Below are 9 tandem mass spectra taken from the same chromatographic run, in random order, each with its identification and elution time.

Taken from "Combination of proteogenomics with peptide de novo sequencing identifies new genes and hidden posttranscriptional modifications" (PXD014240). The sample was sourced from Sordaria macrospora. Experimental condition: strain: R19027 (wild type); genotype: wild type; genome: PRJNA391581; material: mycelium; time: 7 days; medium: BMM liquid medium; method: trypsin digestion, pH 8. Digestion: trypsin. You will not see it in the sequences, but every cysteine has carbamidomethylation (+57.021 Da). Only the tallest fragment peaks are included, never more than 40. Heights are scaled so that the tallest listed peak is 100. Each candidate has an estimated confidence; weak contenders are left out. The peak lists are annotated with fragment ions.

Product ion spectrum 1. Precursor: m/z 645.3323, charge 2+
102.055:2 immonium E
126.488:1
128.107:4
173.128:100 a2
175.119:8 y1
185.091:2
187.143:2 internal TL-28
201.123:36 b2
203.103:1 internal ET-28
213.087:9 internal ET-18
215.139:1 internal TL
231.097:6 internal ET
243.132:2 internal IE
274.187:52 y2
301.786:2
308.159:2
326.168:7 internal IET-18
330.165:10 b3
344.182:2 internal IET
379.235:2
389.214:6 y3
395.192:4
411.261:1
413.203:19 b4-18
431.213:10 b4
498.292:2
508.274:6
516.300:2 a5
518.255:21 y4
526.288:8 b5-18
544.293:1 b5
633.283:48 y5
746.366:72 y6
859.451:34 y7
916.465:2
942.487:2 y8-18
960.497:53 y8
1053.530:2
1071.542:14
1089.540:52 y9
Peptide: SIETLIDEDVR
Chance of being right: 99%
RT: 56.3 min

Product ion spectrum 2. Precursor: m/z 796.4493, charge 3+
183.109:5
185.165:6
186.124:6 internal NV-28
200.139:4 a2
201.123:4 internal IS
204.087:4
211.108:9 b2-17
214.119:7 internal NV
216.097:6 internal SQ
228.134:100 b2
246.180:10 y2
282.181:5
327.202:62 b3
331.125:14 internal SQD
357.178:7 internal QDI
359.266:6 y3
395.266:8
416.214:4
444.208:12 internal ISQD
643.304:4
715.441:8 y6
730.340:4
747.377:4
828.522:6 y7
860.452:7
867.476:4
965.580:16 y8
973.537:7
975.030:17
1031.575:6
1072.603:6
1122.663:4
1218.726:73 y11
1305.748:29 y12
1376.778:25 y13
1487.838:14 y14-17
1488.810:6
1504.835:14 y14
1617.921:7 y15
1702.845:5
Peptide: INVISQDIQASPGVHINEIIVK
Chance of being right: 99%
RT: 66.8 min

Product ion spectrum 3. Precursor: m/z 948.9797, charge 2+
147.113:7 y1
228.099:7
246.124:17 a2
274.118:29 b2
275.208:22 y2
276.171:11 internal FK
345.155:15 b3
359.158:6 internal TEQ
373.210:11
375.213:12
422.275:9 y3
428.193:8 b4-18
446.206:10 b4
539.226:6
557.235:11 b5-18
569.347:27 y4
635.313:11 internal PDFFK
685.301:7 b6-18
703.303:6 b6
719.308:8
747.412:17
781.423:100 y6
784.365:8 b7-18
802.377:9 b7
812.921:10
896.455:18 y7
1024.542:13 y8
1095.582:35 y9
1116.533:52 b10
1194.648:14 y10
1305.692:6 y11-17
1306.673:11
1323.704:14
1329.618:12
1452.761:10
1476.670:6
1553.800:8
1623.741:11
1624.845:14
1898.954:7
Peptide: SWATEQVAKDPDFFKK
Chance of being right: 99%
RT: 41.9 min

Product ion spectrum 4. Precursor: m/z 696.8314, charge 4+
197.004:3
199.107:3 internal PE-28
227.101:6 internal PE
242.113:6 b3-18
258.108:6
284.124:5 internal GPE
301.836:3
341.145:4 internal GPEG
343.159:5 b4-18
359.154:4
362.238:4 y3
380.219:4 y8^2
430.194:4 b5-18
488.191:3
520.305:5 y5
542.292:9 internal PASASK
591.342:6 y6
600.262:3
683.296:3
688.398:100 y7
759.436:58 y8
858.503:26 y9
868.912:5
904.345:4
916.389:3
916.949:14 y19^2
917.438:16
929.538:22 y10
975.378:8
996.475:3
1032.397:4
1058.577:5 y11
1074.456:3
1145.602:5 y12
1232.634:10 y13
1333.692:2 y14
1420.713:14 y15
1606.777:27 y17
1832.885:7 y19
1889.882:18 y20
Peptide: ATSTSTSTGTGPEGESTSSEAVAPASASKK
Chance of being right: 99%
RT: 16.2 min

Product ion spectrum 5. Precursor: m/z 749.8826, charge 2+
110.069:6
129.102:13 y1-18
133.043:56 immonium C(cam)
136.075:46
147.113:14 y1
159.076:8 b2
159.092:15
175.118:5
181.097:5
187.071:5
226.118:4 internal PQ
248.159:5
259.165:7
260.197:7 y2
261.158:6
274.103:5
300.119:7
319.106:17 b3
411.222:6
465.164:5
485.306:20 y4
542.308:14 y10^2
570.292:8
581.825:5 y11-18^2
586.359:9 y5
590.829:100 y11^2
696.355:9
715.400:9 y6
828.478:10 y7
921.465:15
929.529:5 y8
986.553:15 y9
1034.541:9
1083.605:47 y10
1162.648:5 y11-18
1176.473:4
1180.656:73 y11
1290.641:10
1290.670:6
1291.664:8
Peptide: SACPPGTLETPQIK
Chance of being right: 99%
RT: 39.3 min

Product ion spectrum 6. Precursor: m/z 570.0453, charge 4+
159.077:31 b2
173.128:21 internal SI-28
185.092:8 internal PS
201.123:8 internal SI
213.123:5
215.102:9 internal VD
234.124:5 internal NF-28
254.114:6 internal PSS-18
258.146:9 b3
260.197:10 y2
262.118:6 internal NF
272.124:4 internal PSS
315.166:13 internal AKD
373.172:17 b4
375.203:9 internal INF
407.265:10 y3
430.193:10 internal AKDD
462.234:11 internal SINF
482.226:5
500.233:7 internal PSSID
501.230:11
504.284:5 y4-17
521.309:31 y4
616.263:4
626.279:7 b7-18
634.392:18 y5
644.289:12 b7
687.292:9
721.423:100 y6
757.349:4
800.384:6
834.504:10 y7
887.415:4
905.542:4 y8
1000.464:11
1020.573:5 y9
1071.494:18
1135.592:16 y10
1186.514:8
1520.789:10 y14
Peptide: SAVDPSSIDAAKDDAISINFLK
Chance of being right: 99%
RT: 70.5 min

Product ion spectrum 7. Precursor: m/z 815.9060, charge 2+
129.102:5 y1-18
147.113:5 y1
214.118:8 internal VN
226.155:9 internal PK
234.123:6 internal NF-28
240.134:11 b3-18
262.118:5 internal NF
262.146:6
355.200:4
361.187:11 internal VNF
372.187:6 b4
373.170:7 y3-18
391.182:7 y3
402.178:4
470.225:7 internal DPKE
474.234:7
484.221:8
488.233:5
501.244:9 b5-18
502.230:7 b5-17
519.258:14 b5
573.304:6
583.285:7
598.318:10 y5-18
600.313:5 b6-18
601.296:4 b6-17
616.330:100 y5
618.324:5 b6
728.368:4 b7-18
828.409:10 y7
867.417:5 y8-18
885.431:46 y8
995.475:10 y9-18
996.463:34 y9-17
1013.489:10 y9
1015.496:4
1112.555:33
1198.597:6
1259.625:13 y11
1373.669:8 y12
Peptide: GTVNFVQGPDPKEDK
Chance of being right: 99%
RT: 26.7 min

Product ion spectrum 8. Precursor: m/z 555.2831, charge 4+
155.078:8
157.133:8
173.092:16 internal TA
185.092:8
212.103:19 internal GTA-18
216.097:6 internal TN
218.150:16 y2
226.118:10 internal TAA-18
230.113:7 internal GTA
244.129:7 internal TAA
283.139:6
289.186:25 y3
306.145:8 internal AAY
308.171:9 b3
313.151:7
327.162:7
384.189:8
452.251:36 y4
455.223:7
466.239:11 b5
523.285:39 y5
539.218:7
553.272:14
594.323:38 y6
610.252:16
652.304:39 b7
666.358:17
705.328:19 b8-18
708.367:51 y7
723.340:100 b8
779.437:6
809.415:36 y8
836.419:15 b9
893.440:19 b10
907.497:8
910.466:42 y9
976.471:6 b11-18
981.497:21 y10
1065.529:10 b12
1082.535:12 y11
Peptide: IGHSAGEALGTAATATTNAAYAAK
Chance of being right: 99%
RT: 36.5 min

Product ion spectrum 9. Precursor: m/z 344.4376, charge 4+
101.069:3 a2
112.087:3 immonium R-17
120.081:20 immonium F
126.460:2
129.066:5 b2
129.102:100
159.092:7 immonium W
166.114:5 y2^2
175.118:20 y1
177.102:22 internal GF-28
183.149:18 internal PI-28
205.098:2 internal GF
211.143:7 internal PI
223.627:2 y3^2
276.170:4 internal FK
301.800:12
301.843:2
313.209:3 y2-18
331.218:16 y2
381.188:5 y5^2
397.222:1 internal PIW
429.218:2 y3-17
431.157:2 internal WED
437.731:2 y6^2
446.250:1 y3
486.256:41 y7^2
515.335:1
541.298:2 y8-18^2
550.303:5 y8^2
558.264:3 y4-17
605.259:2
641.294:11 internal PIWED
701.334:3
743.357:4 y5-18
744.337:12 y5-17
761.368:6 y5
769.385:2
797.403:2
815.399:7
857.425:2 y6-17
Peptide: AGFKPIWEDRR
Chance of being right: 99%
RT: 28.1 min